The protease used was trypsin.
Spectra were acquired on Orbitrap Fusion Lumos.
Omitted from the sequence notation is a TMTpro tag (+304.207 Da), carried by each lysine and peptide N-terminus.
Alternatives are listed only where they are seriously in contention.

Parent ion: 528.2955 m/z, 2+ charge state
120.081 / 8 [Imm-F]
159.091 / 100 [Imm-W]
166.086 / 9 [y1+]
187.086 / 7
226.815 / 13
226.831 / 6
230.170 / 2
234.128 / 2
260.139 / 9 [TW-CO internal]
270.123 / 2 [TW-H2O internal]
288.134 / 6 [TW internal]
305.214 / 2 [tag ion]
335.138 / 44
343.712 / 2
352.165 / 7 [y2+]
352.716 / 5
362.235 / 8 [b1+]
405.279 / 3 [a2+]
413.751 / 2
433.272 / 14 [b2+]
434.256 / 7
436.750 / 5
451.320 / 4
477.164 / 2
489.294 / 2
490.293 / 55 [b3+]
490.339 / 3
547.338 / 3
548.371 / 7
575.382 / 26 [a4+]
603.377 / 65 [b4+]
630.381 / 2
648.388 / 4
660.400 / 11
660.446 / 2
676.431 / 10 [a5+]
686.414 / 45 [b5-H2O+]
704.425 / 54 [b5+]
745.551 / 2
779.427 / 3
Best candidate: GAGLTWF (confidence 99%)
Molecular formula: C45[13C]7H75N9[15N]2O12
Monoisotopic mass: 1054.5772 Da
Precursor error: -0.7 ppm
Bonds covered: 6 of 6
Protein: Porin (Bd0425, Q6MQN6)
Residues: 198-204
Taxon: Bdellovibrio bacteriovorus
Precursor neutral mass: 1054.576 Da
Cleavage: one end was not made by the enzyme